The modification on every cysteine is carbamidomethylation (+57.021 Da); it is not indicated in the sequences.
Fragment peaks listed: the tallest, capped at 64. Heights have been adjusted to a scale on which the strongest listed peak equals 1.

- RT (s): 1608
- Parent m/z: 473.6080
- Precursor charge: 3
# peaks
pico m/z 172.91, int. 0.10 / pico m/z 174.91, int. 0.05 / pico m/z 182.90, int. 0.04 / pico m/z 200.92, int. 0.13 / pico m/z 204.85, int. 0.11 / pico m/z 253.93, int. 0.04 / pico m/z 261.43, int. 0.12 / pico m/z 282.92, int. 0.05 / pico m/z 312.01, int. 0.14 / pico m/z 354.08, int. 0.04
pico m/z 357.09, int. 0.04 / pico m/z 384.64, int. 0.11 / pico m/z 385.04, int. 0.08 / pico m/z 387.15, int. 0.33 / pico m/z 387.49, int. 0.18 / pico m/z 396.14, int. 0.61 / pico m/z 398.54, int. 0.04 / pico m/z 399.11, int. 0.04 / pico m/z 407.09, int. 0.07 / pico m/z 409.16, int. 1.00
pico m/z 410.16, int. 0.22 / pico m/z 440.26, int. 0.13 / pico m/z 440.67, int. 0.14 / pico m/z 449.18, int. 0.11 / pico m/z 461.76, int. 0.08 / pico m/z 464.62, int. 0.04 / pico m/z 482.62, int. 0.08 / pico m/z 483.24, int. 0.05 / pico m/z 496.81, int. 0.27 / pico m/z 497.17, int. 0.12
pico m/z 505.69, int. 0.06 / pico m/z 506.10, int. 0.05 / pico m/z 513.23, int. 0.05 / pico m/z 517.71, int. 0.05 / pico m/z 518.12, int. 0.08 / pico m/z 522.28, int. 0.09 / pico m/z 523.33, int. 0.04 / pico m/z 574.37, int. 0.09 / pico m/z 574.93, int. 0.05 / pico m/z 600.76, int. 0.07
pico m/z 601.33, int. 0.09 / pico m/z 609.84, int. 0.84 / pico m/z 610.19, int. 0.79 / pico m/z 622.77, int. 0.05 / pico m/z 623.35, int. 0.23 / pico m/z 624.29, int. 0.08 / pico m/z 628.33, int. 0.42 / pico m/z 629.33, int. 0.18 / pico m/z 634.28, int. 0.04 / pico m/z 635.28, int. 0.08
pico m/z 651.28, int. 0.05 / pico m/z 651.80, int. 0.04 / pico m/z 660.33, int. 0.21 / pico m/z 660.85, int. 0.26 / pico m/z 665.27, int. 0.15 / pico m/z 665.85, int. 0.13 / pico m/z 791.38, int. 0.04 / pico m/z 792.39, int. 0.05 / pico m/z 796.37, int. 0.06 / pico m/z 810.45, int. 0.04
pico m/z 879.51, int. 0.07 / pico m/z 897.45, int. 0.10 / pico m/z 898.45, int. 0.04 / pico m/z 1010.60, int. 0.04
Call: VTAIKDPATLPHR
Confidence: secure
Lower-ranked matches: nothing close
Formula: C63H107N19O18; Calculated monoisotopic mass: 1417.8041 Da; Cleavages seen: 10 of 12; Precursor neutral mass: 1417.802 Da
Fragment assignments: y2 or y5++ (312.01); y7-H2O++ (387.15); y7++ (396.14); y3 (409.16); y3 iso1 (410.16); b9-H2O++ (440.26); b9++ (449.18); b10-H2O++ (496.81); b10++ (505.69); b5 (513.23); y9++ (517.71); y4 (522.28); y4 iso1 (523.33); y10++ (574.37); y11-NH3++ or y11-H2O++ (601.33); y11++ (609.84); b12++ (622.77); y5 (623.35); y5 iso1 (624.29); b6 (628.33); b6 iso1 (629.33); y12++ (660.85); y7 (791.38); b8 (796.37); b9-H2O (879.51); b9 (897.45); b9 iso1 (898.45); b10 (1010.60)

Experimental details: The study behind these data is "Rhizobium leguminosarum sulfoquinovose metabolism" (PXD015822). Material from Rhizobium cf. leguminosarum was analysed. Recorded for this sample: material: whole cell lysate; treatment: sulfoquinovose. Proteolysis: trypsin. Instrument = LTQ Orbitrap Elite; fragmentation = CID. Fragment tolerance: 0.5 m/z.